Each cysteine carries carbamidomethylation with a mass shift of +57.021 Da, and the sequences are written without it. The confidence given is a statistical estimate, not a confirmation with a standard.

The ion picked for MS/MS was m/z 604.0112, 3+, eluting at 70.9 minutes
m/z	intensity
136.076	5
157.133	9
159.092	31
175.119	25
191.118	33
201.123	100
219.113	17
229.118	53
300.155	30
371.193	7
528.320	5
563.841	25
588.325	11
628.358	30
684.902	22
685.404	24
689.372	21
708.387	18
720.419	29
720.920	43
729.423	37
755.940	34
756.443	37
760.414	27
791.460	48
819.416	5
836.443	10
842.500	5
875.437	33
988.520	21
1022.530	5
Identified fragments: 175.119 y1, 201.123 a2, 229.118 b2, 300.155 b3, 371.193 b4, 528.320 y10(2+), 563.841 y11(2+), 628.358 y12(2+), 684.902 y13(2+), 685.404 y13(2+) M+1, 720.419 y14(2+), 720.920 y14(2+) M+1, 729.423 y7, 755.940 y15(2+), 756.443 y15(2+) M+1, 791.460 y16(2+)
Peptide matches:
* DLAAAIEAGRIPGSVITR, 0.99
Mods: none | Monoisotopic mass: 1809.0108 Da | Backbone bonds with an ion: 9 of 17 | Precursor neutral mass: 1809.012 Da | Order not fixed by the main ion series: D1-L2, G9-I11, P12-T17
Further peaks fit a co-eluting peptide: AFLDATGGLWR (2+, m/z 603.82): 219.113 b2, 588.325 y5, 689.372 y6, 760.414 y7, 875.437 y8, 988.520 y9

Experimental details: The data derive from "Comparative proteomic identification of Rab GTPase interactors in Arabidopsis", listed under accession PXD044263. This sample is of Arabidopsis thaliana origin. Sample details: strain: Col-0; material: roots; treatment: naphthyl acetic acid; dose: 5 µM; time: 3 days after treatment (17 days growth); medium: 0.3x Murashige and Skoog, 1% sucrose, liquid; extract: anti-GFP co-immunoprecipitation of crosslinked microsomes. Digestion: trypsin. The experiment used Q Exactive as its mass spectrometer.